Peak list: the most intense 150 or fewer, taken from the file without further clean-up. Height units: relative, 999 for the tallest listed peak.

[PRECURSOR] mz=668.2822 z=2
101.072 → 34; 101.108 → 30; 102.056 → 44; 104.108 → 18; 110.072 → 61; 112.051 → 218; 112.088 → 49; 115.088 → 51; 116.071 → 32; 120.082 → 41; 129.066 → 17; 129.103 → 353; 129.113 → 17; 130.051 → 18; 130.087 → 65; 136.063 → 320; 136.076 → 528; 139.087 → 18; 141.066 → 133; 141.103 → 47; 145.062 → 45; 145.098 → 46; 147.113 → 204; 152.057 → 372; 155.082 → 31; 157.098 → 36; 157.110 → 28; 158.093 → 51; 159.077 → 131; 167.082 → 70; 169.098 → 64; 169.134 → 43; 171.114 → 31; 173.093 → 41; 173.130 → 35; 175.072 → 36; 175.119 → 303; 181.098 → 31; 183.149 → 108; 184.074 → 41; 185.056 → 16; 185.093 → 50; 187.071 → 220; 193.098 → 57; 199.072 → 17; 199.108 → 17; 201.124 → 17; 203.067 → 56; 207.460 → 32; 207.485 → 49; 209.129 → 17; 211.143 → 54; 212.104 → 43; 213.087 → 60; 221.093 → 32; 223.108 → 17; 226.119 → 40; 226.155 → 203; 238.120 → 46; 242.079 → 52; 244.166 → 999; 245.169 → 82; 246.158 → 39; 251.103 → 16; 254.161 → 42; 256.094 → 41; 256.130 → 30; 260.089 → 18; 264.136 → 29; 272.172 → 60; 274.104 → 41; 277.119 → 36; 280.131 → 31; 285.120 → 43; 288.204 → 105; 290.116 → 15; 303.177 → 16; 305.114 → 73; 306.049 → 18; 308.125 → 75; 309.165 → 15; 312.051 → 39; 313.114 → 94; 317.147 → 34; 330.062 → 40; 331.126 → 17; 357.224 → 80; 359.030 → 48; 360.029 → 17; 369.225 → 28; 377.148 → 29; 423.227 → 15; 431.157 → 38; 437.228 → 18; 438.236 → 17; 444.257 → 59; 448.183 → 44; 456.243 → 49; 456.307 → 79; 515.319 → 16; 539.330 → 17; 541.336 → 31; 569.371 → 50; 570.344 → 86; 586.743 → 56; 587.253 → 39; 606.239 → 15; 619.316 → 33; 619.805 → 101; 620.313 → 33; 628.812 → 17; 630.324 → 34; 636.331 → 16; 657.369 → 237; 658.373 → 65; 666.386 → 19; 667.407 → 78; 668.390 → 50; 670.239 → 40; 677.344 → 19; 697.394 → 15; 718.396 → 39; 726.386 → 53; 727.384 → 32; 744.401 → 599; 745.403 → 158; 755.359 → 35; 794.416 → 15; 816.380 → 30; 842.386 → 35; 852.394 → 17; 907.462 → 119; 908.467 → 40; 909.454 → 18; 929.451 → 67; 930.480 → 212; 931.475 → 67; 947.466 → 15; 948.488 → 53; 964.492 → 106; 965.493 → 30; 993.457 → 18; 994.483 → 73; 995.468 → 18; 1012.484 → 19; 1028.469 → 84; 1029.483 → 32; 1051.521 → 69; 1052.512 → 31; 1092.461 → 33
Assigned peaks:
y1	175.119
y2	288.204
y7	842.386
b2	187.071
b3	274.104
b4	331.126
y1-H2O	157.110
y1-NH3	158.093
y3-H3PO4	357.224
y5-H3PO4	570.344
y6-H3PO4	657.369
y7-H3PO4	744.401
y8-H3PO4	907.462
y9-H3PO4	964.492
y10-H3PO4	1051.521
b3-H2O	256.094
b4-H2O	313.114
a2	159.077
int(DSG-H2O)	242.079
int(DSG)	260.089
int(SGY-H2O)	290.116
int(SGY)	308.125
immonium R-NH3	112.088
immonium R	129.113
immonium Y	136.076
y6-H3PO4 isotope	658.373
y7-H3PO4 isotope	745.403
y8-H3PO4 isotope	908.467
y9-H3PO4 isotope	965.493
y10-H3PO4 isotope	1052.512
Proposed peptides: {"ADSGYSSNVS[Phospho]LR": "high"}
Molecular formula: C51H83N16O24P; Mass error: -0.4 ppm; Intensity explained: 32%; Bond coverage: 6 of 11; Precursor neutral mass: 1334.550 Da; Order taken from the database: A1-D2, S6-S10

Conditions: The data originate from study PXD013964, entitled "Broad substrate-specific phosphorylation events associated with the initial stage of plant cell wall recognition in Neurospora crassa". Species sampled: Neurospora crassa. Sample conditions: strain: FGSC 2489; genotype: wild type; medium: Vogel's salts, pre-grown on 2% sucrose; treatment: cellobiose; dose: 0.5%; time: 2 minute; extract: IMAC phosphopeptide enrichment. Instrument | Q Exactive.